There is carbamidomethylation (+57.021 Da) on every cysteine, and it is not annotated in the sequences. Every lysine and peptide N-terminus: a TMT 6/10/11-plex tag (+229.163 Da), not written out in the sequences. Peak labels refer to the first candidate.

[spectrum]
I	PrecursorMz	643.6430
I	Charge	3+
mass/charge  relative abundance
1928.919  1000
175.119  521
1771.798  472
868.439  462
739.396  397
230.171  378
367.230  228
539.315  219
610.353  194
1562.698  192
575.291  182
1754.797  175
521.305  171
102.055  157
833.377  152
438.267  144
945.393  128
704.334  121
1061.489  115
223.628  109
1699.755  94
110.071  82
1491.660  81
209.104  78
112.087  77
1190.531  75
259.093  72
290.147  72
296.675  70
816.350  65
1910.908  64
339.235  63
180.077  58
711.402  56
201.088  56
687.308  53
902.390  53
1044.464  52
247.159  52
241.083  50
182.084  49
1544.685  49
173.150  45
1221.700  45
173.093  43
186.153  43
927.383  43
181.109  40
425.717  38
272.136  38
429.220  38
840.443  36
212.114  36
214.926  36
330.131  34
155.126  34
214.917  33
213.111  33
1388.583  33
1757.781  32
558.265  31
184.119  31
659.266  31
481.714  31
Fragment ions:
ion	m/z
y1 +R	175.119
y2 +D	290.147
y3²⁺ +R	223.628
y4 +E	575.291
y5 +E	704.334
y6 +E	833.377
y7²⁺ +E	481.714
y8 +V	1061.489
y9 +E	1190.531
y12 +TAE	1491.660
y13 +A	1562.698
b1 +H	367.230
b1²⁺	184.119
b2 +A	438.267
b3 +T	539.315
b4 +A	610.353
b5 +E	739.396
b6 +E	868.439
b13	1754.797
y2-H2O	272.136
y3-NH3	429.220
y4-NH3	558.265
y5-NH3	687.308
y6-NH3	816.350
y7-NH3	945.393
y8-NH3	1044.464
y13-H2O	1544.685
b3-H2O	521.305
b4-H2O²⁺	296.675
b6-H2O²⁺	425.717
a1	339.235
a5	711.402
a6	840.443
prec	1928.919
internal AT	173.093
internal AE	201.088
internal EE-H2O	241.083
internal EE	259.093
internal AEE	330.131
immonium E	102.055
immonium H	110.071
immonium R-NH3	112.087
tag ion	230.171
ID: HATAEEVEEEERDR
Conf.: 99%
Intensity explained: 82% | Backbone bonds with an ion: 13 of 13 | Organism: Homo sapiens

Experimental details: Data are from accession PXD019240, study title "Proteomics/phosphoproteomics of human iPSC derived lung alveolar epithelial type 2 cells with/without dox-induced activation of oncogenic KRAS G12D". Organism(s): Homo sapiens. Experimental condition: strain: iPSC line with NKX2-1 GFP and SFTPC tdTomato reporters; material: iPSC-derived alveolar epithelial type 2 cells; genotype: doxycycline-inducible KRAS G12D in AAVS1; extract: whole proteome; tmt mix: doxycycline vs vehicle. The proteins were cleaved with trypsin. The instrument used was Q Exactive HF-X. The software merged each recognised isotope cluster into one peak at charge 1.